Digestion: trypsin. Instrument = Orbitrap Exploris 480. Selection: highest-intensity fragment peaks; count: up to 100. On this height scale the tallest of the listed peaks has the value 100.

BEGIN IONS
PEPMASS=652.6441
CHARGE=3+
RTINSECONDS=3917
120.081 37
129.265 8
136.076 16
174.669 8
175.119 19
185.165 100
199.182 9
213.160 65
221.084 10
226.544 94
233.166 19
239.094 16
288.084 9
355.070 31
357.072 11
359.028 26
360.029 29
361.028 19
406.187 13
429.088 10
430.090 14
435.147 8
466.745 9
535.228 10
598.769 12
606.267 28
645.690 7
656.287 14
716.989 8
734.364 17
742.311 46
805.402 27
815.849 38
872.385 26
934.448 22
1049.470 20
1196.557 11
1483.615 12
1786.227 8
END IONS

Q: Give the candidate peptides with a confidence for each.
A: VILFGDDFDEAKAEC(+57.02)AR, probability 99%

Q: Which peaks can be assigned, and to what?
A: [(120.081, "F immonium"), (175.119, "y1"), (185.165, "a2"), (213.160, "b2"), (288.084, "int GDD"), (406.187, "y3"), (535.228, "y4"), (598.769, "y10++"), (606.267, "y5"), (656.287, "y11++"), (734.364, "y6"), (742.311, "y13++"), (805.402, "y7"), (815.849, "y14++"), (872.385, "y15++"), (934.448, "y8"), (1049.470, "y9"), (1483.615, "y13")]